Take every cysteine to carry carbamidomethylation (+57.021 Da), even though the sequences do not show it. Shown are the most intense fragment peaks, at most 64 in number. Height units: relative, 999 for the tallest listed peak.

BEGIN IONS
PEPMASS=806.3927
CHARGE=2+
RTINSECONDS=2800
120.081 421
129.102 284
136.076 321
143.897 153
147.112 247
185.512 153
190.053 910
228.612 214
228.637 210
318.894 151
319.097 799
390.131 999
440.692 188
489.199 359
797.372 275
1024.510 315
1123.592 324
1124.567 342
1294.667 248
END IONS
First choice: [Acetyl]-M[Oxidation]EAVVNLYQEVMK, probability 99%
PTMs: acetylation on the N-terminus and oxidation on M1
Monoisotopic mass: 1610.7684 Da
Error: +1.5 ppm
Bond coverage: 7 of 12
Source protein: Very long chain fatty acid elongase 1 (ELOVL1, Q9BW60)
Residues: 1-13
Precursor neutral mass: 1610.771 Da
Order not shown by the fragments: N6-L7, Y8-M12
Peak labels:
129.102 y1-H2O
136.076 imm. Y
147.112 y1
190.053 b1
319.097 b2
390.131 b3
489.199 b4
797.372 y6
1024.510 y8
1123.592 y9

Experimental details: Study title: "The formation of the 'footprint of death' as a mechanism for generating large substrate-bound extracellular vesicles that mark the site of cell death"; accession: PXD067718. The sample derives from Homo sapiens. Experimental condition: strain: A431; treatment: BH3-mimetic cocktail (ABT-737 plus S63845); dose: 2.5 µM ABT-737, 0.5 µM S63845. Peptides were generated by digestion with trypsin. Instrument and fragmentation method: Orbitrap Eclipse, HCD.